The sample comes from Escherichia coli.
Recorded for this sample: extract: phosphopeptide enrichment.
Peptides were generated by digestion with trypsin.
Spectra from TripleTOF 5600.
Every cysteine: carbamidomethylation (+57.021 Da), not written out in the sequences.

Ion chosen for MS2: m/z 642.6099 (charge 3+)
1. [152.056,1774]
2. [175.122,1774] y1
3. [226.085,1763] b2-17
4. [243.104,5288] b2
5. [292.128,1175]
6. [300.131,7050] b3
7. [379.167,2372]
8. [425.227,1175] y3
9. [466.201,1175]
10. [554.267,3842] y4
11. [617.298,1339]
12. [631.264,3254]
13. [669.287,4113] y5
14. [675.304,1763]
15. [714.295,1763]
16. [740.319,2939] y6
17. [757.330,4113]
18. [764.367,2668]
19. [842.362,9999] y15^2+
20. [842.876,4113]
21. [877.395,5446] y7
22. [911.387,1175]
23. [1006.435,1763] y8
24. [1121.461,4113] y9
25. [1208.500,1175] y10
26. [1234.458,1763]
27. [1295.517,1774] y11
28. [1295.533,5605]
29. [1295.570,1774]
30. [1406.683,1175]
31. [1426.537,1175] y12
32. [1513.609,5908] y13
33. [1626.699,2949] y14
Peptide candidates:
#1 NQGLSMSSDEHADEYSR, probability 99%
Elemental formula: C76H116N24O33S
Calculated mass: 1924.7857 Da
Precursor mass error: +11.5 ppm
Share of listed intensity explained: 63%
Backbone bonds with an ion: 14 of 16
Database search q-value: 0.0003
From protein: PF03932 family protein CutC (cutC, P67826)
Protein's organism: Escherichia coli
Order taken from the database: N1-Q2, Y15-S16